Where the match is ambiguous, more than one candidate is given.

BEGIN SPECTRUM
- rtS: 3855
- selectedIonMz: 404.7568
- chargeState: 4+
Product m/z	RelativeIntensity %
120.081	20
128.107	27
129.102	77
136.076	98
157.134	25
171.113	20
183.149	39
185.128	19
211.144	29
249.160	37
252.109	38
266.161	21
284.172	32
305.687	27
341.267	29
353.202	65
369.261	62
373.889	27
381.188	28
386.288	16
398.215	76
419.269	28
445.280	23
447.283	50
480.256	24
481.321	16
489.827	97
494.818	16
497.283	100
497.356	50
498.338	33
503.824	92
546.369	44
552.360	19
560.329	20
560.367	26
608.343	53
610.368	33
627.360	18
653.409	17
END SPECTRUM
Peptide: RVIKPLEGLLVNHK, firm
Modified residues: none
Theoretical neutral mass: 1614.9933 Da
Share of listed intensity explained: 58%
Order not fixed by the main ion series: R1-I3, P5-G8, H13-K14
Matched peaks: 129.102 y1-18, 171.113 internal GL, 183.149 internal PL-28, 211.144 internal PL, 252.109 internal NH, 266.161 y2-18, 284.172 y2, 305.687 y5(2+), 341.267 a3, 369.261 b3, 373.889 y10(3+), 381.188 y3-17, 398.215 y3, 447.283 b8(2+), 480.256 y4-17, 494.818 b9-18(2+), 497.283 y4, 497.356 b4, 503.824 b9(2+), 560.329 y10(2+), 560.367 b10(2+), 610.368 y5

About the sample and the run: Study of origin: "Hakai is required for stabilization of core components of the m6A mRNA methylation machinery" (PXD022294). Taxonomy: Drosophila melanogaster. Conditions of this sample: strain: S2R+; material: cells; silac mix: Hakai knockdown (heavy) vs lacZ control knockdown (light), forward. Protease for the digest: trypsin. Fragmentation by HCD; spectra measured on Q Exactive Plus.